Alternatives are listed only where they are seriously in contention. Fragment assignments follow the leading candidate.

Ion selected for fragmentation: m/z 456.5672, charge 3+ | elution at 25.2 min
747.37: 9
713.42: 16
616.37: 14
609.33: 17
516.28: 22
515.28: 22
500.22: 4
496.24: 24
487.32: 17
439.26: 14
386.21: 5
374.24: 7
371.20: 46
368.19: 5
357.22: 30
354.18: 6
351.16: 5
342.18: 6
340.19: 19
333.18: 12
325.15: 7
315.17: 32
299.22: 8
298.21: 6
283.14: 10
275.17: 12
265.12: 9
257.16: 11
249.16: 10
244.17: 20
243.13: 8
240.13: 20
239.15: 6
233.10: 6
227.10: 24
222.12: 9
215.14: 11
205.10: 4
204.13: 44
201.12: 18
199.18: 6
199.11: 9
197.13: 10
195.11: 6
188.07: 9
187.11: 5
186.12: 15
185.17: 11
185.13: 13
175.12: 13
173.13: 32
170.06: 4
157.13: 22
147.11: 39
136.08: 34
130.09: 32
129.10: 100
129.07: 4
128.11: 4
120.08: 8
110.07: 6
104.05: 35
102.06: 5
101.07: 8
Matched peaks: 101.07 (imm Q), 102.06 (imm E), 104.05 (imm M), 129.10 (y1-H2O), 130.09 (y1-NH3), 136.08 (imm Y), 147.11 (y1), 186.12 (y2-H2O), 187.11 (y2-NH3), 204.13 (y2), 233.10 (a2), 315.17 (y3-H2O), 333.18 (y3), 368.19 (int. EKQ-H2O), 386.21 (int. EKQ), 496.24 (y4), 500.22 (b4-NH3), 609.33 (y5)
Peptide: MEKQELLYEGK, probability 99%
Modified residues: none
Elemental formula: C60H98N14O20S
Error: -0.4 ppm
Explained intensity: 42%
Bond coverage: 5 of 10
From protein: Phosphoribosylaminoimidazole-succinocarboxamide synthase (purC, A0A0B6A9G4)
Neutral mass: 1366.680 Da
Stretches of unproven order: M1-L6

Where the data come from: The sample originates from Priestia megaterium NBRC 15308 = ATCC 14581. Sample details: strain: NBRC 15308 (ATCC 14581). The digest was prepared with trypsin. Instrument used: Q Exactive.